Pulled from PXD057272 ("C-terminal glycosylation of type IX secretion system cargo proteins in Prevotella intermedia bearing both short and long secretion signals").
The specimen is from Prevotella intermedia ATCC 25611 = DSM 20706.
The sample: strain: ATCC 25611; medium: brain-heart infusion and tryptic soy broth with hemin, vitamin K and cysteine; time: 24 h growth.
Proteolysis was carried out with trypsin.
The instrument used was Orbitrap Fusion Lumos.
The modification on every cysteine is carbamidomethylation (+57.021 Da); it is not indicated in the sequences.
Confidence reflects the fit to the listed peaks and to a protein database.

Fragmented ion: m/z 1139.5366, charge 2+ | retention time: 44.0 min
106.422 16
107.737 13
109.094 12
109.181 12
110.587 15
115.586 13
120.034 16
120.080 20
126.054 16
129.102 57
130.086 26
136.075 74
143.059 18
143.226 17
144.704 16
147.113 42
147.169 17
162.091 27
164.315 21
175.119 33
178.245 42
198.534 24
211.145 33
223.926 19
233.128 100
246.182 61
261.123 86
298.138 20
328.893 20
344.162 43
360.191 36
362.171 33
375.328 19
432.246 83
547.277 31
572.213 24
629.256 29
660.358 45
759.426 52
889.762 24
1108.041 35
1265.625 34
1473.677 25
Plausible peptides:
1) [+26.0157]-AYTM[+15.9949]FNKDDEYVVLDGEVK, 85%
Theoretical neutral mass: 2277.0511 Da
Mass error: +3.3 ppm
Organism: Prevotella intermedia
Residues whose order the peaks leave open: A1-Y2, M4-D8, D9-E10, Y11-V12, G16-E17
Assignments: imm F = 120.080 | y(1)-H2O+ = 129.102 | y(1)-NH3+ = 130.086 | imm Y = 136.075 | y(1)+ = 147.113 | a(2)+ = 233.128 | y(2)+ = 246.182 | b(2)+ = 261.123 | b(3)-H2O+ = 344.162 | b(3)+ = 362.171 | y(4)+ = 432.246 | y(5)+ = 547.277 | b(10)++ = 629.256 | y(6)+ = 660.358 | y(7)+ = 759.426 | y(11)+ = 1265.625